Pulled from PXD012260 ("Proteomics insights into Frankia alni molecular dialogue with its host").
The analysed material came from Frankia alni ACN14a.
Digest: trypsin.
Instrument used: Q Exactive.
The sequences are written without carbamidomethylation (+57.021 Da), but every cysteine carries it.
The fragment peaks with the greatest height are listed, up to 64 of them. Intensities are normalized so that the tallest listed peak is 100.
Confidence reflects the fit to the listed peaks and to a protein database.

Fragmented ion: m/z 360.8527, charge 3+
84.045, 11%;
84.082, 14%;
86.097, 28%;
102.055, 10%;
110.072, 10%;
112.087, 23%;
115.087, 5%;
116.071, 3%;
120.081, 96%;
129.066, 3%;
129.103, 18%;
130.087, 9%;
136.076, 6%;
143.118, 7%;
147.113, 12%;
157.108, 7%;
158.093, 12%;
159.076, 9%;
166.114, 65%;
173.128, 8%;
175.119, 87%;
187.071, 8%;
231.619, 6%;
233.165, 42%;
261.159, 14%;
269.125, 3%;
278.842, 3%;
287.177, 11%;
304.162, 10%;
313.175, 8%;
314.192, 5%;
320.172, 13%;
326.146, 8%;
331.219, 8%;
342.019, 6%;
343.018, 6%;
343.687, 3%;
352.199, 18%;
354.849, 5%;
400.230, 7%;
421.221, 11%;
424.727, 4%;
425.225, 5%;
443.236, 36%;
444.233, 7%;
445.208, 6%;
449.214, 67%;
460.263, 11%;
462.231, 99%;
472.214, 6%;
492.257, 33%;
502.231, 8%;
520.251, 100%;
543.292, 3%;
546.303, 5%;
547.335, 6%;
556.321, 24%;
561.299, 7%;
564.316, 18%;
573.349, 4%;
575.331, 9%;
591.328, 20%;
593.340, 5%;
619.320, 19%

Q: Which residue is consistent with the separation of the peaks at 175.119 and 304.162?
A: Taking the difference yields 129.043, in agreement with glutamate (E), residue mass 129.043.

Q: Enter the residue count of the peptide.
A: The peptide is 9 residues long.

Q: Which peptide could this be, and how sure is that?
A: RYEAVTGER
Match confidence: 99%

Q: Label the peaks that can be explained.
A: 175.119 [y1]; 304.162 [y2]; 462.231 [y4]; 231.619 [y4++]; 561.299 [y5]; 320.172 [b2]; 449.214 [b3]; 520.251 [b4]; 619.320 [b5]; 157.108 [y1-H2O]; 158.093 [y1-NH3]; 445.208 [y4-NH3]; 543.292 [y5-H2O]; 421.221 [a3]; 492.257 [a4]; 591.328 [a5]; 354.849 [prec-H2O+++]; 159.076 [internal-TG]; 187.071 [internal-GE]; 84.045 [immonium E-H2O]; 102.055 [immonium E]; 112.087 [immonium R-NH3]; 136.076 [immonium Y]

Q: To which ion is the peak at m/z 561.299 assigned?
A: mz=561.299; ion=y5; description=the last 5 residues (VTGER), charge 1+

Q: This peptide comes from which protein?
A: Aminoglycoside phosphotransferase (FRAAL4065, Q0RIG2), residues 244 to 252.